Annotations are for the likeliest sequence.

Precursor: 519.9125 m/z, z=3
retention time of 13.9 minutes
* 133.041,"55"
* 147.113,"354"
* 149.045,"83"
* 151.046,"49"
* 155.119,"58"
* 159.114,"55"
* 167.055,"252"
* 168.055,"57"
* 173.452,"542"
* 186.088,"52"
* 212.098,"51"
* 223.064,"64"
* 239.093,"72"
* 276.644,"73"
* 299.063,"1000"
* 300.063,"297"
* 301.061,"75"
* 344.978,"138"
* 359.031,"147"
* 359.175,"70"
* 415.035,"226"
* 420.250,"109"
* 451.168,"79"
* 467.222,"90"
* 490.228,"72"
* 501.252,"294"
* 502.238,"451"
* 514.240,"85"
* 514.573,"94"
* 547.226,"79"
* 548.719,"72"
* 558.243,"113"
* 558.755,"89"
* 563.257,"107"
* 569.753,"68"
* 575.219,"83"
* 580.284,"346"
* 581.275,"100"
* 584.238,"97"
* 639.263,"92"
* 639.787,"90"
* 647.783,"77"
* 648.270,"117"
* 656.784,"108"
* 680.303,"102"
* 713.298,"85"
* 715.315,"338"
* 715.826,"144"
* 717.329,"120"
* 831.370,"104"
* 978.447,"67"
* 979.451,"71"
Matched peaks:
y1	147.11
y4	420.25
y6	717.33
y6 2+	359.18
y7	831.37
y12 2+	715.32
b5	580.28
b8	978.45
b9 2+	569.75
b11 2+	656.78
b5-NH3	563.26
b11-H2O 2+	647.78
b11-NH3 2+	648.27
precursor-NH3 3+	514.24
imm. C(cam)	133.04
precursor-NH3 3+ iso1	514.57
b8 iso1	979.45
Leading candidate: KANEHFNHC[Carbamidomethyl]SSVK, 99%
Mods: carbamidomethylation on C9
Molecular formula: C65H100N22O21S
Error: +0.2 ppm
Cleavages seen: 8 of 12
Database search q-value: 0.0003
Source protein: Glucose-1-phosphate adenylyltransferase, GlgD subunit (glgD, D5RDM0)
Observed mass: 1556.716 Da

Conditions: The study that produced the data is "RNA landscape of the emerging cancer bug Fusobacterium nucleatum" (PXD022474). The sample was obtained from Fusobacterium nucleatum subsp. nucleatum ATCC 23726. Proteolysis was carried out with trypsin. Mass spectrometer Orbitrap Fusion, fragmentation HCD.